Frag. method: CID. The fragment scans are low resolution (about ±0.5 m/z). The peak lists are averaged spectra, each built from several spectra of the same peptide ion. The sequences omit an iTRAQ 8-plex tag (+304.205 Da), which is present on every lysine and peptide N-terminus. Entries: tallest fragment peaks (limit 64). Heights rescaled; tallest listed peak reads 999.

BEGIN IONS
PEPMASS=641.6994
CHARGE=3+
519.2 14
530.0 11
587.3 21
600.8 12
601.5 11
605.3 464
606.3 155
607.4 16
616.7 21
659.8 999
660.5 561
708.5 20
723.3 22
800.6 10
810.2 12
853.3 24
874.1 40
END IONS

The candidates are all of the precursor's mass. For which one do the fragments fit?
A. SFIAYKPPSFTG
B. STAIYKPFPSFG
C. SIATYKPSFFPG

SFIAYKPPSFTG, choice A. Matching b and y ions: 8 for A, 0 for B and 0 for C.

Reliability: firm, 99%
Peaks accounted for: y(6) = 605.3, b(4) = 723.3, b(6)++ +YK = 659.8, b(10)++ = 874.1, y(6)-H2O = 587.3, y(6) iso1 = 606.3